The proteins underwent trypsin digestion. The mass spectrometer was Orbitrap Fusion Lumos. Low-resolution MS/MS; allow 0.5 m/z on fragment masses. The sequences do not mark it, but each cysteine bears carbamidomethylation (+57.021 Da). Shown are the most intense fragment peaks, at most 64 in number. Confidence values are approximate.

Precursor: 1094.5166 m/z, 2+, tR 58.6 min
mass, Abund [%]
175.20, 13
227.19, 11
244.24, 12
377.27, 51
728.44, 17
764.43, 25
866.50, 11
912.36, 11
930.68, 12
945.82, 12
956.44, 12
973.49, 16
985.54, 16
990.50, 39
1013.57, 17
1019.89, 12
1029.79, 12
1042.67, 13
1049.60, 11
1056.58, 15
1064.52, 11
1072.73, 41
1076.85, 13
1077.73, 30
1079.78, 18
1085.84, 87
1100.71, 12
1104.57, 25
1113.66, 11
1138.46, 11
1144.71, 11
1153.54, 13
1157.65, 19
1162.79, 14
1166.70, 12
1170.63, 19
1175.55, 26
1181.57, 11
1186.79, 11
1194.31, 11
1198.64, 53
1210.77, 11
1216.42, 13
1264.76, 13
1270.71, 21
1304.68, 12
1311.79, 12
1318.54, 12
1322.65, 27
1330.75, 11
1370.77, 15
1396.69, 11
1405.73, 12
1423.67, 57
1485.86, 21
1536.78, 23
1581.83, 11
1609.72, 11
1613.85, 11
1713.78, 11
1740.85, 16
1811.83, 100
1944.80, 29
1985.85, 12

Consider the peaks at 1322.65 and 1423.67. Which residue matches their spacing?
A residue mass of 101.05, that of threonine (T), matches the observed gap of 101.02.

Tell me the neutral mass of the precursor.
2187.019 Da = 2 × (m/z − 1.00728).

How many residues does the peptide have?
The peptide has 20 residues.

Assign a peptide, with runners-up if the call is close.
#1 SRGFGFITFANPENASDAMR (99%)

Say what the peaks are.
175.20: y(1), 377.27: y(3), 764.43: y(7), 990.50: y(9), 1104.57: y(10), 1175.55: y(11), 1322.65: y(12), 1423.67: y(13), 1536.78: y(14), 1740.85: y(16), 1944.80: y(18), 244.24: b(2), 866.50: b(8), 1013.57: b(9), 1198.64: b(11), 1609.72: b(15), 1811.83: b(17), 1304.68: y(12)-H2O, 1405.73: y(13)-H2O, 227.19: b(2)-NH3, 1181.57: b(11)-NH3, 985.54: a(9), 1056.58: a(10), 1170.63: a(11), 1581.83: a(15), 1085.84: precursor-H2O²⁺

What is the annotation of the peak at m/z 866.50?
m/z 866.50 is b(8): the first 8 residues (SRGFGFIT), charge 1+.

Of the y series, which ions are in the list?
y1, y3, y7, y9, y10, y11, y12, y13, y14, y16 and y18.